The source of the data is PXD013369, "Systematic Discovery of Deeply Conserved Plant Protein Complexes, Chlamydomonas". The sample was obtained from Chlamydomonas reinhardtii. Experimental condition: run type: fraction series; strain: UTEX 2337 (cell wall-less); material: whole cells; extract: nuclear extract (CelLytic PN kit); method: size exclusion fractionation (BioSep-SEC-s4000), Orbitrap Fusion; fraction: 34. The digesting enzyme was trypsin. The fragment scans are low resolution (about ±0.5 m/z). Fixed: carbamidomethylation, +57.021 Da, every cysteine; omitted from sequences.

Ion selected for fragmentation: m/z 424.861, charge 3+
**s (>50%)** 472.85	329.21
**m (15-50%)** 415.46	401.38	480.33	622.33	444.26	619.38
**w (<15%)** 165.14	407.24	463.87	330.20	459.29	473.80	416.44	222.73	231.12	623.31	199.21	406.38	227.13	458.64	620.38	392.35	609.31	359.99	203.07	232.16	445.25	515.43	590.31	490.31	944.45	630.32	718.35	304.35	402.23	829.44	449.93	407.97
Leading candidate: GWHVEGYDPGR 0.99
Elemental formula: C57H77N17O17 | Calculated mass: 1271.5683 Da | Taxon: Chlamydomonas reinhardtii | Residues the ladder does not order: G1-W2, H3-V4, P9-R11
Fragment ions:
mz,ion
165.14,y3^2
222.73,y4^2
304.35,y5^2
329.21,y3
415.46,b7^2
444.26,y4
445.25,y4+i
463.87,b8-H2O^2
472.85,b8^2
480.33,b4
515.43,y9^2
590.31,y5-NH3
609.31,b5
829.44,b7
944.45,b8